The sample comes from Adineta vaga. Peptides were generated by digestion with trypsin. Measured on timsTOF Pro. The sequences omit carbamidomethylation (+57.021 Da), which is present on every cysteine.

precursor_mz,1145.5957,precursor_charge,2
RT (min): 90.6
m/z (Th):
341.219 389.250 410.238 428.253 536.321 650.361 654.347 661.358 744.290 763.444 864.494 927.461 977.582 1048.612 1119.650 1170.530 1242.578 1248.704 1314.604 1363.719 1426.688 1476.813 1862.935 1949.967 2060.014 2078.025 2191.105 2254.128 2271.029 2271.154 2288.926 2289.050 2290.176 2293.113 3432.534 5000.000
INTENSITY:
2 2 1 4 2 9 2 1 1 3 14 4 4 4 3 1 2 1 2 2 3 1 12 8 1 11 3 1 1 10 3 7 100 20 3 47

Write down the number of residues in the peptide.
It has 20 residues.

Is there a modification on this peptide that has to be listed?
No modifications to list.

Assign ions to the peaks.
- 389.250: y3+
- 536.321: y4+
- 650.361: y5+
- 763.444: y6+
- 864.494: y7+
- 977.582: y8+
- 1048.612: y9+
- 1119.650: y10+
- 1248.704: y11+
- 1363.719: y12+
- 1476.813: y13+
- 1862.935: y16+
- 1949.967: y17+
- 2078.025: y18+
- 2191.105: y19+
- 341.219: b3+
- 428.253: b4+
- 654.347: b6+
- 927.461: b8+
- 1242.578: b11+
- 1426.688: b13+
- 2060.014: y18-H2O+
- 410.238: b4-H2O+
- 2290.176: p+
- 744.290: int. PECLDE

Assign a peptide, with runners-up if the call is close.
{"VLQSPECLDEAAITINFLTR": "very high, 99%"}